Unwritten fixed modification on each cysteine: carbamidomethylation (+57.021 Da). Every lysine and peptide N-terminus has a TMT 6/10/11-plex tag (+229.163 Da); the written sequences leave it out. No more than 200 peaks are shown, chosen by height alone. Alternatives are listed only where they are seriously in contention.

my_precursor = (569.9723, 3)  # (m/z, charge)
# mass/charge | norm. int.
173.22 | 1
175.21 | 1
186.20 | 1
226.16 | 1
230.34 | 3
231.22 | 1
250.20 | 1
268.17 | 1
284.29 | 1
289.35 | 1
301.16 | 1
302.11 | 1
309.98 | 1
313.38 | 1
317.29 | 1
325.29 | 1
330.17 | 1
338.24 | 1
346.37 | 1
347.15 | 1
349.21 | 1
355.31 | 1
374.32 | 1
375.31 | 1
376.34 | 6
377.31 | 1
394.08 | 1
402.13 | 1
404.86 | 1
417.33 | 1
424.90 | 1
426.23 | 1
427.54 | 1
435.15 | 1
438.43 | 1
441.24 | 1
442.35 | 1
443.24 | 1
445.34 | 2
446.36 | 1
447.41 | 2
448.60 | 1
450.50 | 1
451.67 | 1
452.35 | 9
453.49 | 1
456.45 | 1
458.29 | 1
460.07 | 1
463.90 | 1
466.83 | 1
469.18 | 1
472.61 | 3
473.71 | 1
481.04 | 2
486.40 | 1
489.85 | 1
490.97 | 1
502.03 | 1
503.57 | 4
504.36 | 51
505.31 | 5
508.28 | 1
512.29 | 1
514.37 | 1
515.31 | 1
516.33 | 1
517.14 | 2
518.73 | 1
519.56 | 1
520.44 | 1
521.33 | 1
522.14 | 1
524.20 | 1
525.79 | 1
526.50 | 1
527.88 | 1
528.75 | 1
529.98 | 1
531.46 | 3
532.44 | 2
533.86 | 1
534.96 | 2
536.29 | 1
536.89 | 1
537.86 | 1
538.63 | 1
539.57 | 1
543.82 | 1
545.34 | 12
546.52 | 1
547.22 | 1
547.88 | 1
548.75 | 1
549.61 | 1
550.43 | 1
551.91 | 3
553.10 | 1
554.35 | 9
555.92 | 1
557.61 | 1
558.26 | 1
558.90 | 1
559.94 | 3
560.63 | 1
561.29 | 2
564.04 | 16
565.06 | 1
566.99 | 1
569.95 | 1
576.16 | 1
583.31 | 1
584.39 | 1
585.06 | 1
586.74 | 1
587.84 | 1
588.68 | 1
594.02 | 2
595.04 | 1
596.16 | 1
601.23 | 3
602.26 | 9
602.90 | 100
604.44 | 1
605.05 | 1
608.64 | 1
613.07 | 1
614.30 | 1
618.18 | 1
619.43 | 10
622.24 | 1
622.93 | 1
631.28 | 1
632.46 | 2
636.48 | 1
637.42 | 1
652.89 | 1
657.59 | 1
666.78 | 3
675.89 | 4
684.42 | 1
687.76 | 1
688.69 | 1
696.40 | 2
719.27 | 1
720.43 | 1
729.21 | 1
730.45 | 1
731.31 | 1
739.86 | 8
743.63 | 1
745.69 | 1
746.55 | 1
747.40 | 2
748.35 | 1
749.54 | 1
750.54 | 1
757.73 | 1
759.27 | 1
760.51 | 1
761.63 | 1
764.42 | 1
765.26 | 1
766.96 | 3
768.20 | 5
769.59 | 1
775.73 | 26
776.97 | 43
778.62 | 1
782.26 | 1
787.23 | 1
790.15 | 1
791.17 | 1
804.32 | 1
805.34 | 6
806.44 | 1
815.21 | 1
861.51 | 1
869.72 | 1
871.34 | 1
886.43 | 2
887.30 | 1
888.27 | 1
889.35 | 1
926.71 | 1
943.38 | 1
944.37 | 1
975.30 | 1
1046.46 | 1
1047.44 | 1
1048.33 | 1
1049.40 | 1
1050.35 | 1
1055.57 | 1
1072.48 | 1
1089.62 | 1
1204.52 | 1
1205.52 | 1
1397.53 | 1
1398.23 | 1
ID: SQSSQRGEDGAK (99%)
Modified residues: only the fixed ones
Theoretical neutral mass: 1706.8953 Da
Share of listed intensity explained: 55%
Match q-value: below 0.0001
Protein's organism: Mus musculus
Observed mass: 1706.895 Da
Ion assignments:
mz,ion
376.34,y1
377.31,y1 13C
445.34,b2
446.36,b2 13C
447.41,y2
448.60,y2 13C
452.35,b6^2+
481.04,b7^2+
504.36,y3
505.31,y3 13C
545.34,b8^2+ or y8^2+
564.04,precursor-H2O^3+
594.02,b9-H2O^2+
602.26,b4-NH3 or y4-NH3
602.90,b9^2+
619.43,y4
632.46,y10^2+
666.78,b11^2+
747.40,b5
805.34,y6
806.44,y6 13C

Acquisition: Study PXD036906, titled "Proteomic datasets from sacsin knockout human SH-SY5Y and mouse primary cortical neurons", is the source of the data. The sample was sourced from Mus musculus. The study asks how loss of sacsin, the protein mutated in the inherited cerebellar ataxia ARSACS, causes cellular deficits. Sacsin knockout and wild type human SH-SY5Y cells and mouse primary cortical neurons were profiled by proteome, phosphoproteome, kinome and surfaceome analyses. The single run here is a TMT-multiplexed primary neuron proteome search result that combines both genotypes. Proteolytic enzyme: trypsin. Fragment ions were generated by CID. Fragment tolerance: 0.5 m/z.